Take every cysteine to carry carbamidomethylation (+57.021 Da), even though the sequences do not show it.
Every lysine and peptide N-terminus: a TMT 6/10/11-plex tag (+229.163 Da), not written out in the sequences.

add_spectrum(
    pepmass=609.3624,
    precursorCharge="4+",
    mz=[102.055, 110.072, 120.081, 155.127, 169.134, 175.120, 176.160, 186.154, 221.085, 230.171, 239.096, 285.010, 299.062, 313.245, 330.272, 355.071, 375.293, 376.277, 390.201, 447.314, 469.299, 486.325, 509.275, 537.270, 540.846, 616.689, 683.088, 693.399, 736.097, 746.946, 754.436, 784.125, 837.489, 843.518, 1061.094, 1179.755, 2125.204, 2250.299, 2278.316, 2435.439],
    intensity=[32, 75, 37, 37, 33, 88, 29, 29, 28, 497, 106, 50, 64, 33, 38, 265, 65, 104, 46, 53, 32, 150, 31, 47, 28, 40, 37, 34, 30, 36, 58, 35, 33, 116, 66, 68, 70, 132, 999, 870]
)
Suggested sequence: CFPEKNKPGEIAK
Confidence in the match: 90%
Precursor mass error: -0.8 ppm | Matched intensity: 21% | Cleavages seen: 5 of 12 | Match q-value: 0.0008 | Source protein: Serine/threonine-protein kinase VRK1 (VRK1, Q99986) | Organism: Homo sapiens | Neutral mass: 2433.420 Da
Ion assignments:
230.171,intact tag
843.518,y6
376.277,y1
447.314,y2
537.270,b2
390.201,b1
120.081,imm. F
102.055,imm. E
509.275,a2

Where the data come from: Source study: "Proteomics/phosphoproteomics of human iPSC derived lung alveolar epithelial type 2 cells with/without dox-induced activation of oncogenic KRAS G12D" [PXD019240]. Sample organism: Homo sapiens. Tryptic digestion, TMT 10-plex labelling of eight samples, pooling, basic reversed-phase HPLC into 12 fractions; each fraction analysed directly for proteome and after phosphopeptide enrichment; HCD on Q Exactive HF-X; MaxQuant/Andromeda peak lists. Experimental condition: strain: iPSC line with NKX2-1 GFP and SFTPC tdTomato reporters; material: iPSC-derived alveolar epithelial type 2 cells; genotype: doxycycline-inducible KRAS G12D in AAVS1; extract: whole proteome; tmt mix: doxycycline vs vehicle. The peptides come from proteins digested with trypsin. Acquisition instrument: Q Exactive HF-X. Where isotope peaks gave a fragment's charge, it was converted to its singly charged m/z.